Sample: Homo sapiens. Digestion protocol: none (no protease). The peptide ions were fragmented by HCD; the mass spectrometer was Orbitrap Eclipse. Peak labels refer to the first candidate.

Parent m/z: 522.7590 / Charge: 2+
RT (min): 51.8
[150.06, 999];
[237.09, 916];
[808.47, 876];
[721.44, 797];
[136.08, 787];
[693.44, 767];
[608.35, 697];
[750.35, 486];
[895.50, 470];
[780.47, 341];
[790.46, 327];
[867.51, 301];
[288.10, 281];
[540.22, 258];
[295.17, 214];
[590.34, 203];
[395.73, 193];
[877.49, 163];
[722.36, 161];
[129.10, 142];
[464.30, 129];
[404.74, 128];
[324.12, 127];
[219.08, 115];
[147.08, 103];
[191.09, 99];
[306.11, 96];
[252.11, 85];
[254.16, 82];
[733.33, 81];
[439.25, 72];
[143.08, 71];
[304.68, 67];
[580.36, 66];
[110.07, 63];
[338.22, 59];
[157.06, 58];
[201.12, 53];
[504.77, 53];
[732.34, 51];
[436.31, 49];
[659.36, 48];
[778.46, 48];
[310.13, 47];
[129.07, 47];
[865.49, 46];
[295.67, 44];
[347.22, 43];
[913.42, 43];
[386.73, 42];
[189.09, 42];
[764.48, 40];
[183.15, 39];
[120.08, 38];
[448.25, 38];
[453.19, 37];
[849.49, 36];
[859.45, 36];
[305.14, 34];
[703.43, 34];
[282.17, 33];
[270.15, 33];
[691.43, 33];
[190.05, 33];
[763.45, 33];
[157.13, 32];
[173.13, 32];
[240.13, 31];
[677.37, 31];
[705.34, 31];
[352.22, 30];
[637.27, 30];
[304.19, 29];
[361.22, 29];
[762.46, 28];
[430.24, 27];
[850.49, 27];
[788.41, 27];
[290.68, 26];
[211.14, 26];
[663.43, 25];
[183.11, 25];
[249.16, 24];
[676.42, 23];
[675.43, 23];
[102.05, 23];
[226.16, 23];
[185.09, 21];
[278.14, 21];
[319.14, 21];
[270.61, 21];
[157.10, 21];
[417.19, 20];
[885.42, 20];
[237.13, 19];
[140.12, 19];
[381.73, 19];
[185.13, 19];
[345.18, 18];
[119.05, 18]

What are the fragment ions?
{"136.08": "Imm-Y", "750.35": "b7", "540.22": "b5", "295.17": "y2", "722.36": "a7", "252.11": "b2", "733.33": "b7-NH3", "110.07": "Imm-H", "732.34": "b7-H2O", "310.13": "b6-H2O++", "913.42": "b8", "453.19": "b4", "637.27": "b6", "319.14": "b6++", "270.61": "b5++", "885.42": "a8"}

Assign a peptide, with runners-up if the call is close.
HNSNSPLYL (99%)